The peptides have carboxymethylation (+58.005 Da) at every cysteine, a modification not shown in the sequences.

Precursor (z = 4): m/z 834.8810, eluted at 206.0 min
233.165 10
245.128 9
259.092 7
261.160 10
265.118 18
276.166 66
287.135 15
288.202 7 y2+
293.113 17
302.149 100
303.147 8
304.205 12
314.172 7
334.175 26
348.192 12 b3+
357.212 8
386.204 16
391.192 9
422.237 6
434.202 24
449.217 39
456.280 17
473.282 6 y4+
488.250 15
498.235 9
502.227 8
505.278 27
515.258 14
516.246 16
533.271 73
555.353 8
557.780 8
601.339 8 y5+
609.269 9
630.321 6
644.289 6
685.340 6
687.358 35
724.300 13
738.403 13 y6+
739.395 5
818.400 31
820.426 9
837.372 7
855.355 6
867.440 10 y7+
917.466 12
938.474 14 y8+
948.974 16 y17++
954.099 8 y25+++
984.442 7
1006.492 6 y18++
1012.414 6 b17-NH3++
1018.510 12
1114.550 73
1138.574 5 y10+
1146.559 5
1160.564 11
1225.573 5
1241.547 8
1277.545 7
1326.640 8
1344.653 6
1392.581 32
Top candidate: ALYESEENCEVDPIKCTASSLAEHQANLR
Match confidence: fairly high, 90%
Elemental formula: C138H218N38O54S2 | Monoisotopic mass: 3335.4922 Da | Precursor error: +0.8 ppm | Share of listed intensity explained: 11% | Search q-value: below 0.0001 | Stretches of unproven order: A1-Y3, S5-V11, P13-S19, S20-L21, A26-N27, L28-R29
Looks chimeric with: FIIGESQAGEQPTQTVMPGQVMR, 3+, precursor 835.42. Ions: b2+ 261.160, y6+ 687.358, y7+ 818.400, y8+ 917.466, y9+ 1018.510

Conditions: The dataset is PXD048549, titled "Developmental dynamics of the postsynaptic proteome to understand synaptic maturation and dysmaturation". Organisms in this study: Callithrix jacchus and Mus musculus. Postsynaptic density purified by differential and sucrose gradient centrifugation; reduction, carboxymethylation, desalting, trypsin digestion; nano-LC C18 250 min gradient on Q Exactive HF-X, positive mode, top-10 data-dependent acquisition, label-free quantification. Sample conditions: health: normal; time: adult; extract: postsynaptic density fraction. Digestion of the proteins employed trypsin. Data were collected with HCD fragmentation on Q Exactive HF-X.